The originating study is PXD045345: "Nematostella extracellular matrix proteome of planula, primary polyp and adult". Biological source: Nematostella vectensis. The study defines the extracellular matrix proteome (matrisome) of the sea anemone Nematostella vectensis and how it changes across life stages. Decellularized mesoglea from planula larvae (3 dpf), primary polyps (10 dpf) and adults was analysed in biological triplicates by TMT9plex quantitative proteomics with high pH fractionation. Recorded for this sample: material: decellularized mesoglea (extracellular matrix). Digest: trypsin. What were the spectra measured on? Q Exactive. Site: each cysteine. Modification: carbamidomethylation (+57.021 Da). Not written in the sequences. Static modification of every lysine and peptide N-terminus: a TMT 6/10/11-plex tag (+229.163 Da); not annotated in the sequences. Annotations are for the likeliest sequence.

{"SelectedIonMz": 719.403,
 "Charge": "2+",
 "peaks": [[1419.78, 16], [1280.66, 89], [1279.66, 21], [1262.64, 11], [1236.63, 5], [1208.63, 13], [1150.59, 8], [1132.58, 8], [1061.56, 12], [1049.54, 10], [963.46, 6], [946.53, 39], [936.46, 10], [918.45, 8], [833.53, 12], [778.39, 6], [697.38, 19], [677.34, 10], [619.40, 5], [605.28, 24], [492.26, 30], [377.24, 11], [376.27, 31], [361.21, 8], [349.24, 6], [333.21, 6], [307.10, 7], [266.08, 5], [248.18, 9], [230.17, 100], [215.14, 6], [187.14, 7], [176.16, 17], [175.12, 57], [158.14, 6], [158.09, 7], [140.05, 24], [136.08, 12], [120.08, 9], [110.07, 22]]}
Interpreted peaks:
376.27,y1 +K
619.40,y4 +SGV
833.53,y6 +LT
361.21,b1 +M
605.28,b3 +ED
963.46,b7
333.21,a1
230.17,intact tag
Peptide: MEDLTSGVK
Match confidence: 90%
PTMs: only the fixed ones
Calculated mass: 1436.7951 Da
Explained intensity: 27%
Taxon: Nematostella vectensis
Neutral mass: 1436.791 Da
Order not shown by the fragments: E2-D3, L4-T5, S6-G7